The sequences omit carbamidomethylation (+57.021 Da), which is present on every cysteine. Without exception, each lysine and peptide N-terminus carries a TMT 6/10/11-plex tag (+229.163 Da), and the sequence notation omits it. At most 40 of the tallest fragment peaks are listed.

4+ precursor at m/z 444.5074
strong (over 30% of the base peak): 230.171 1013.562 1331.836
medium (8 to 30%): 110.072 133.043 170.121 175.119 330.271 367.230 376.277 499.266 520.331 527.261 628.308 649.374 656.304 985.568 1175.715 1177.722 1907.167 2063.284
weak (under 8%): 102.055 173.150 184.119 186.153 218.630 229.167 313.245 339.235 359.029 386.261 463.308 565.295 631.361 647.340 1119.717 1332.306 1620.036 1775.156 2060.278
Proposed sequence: HCEKIEGSK (prob. 0.99)
Theoretical neutral mass: 1774.0016 Da; Matched intensity: 69%; Cleavages seen: 8 of 8; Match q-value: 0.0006; Protein's organism: Homo sapiens; Order not shown by the fragments: none
Peak assignments: 376.28 y1, 463.31 y2, 520.33 y3, 649.37 y4, 1119.72 y6, 367.23 b1, 184.12 b1++, 527.26 b2, 656.30 b3, 1013.56 b4, 631.36 y4-H2O, 339.24 a1, 499.27 a2, 628.31 a3, 985.57 a4, 647.34 int(CEK), 102.06 imm(E), 110.07 imm(H), 133.04 imm(C(cam)), 230.17 intact tag

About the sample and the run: Taxonomy: Homo sapiens. Experimental condition: strain: iPSC line with NKX2-1 GFP and SFTPC tdTomato reporters; material: iPSC-derived alveolar epithelial type 2 cells; genotype: doxycycline-inducible KRAS G12D in AAVS1; extract: whole proteome; tmt mix: doxycycline vs vehicle. Proteins were proteolysed with trypsin. Acquired on Q Exactive HF-X. Fragment peaks have been charge-reduced to 1+ wherever their charge could be determined.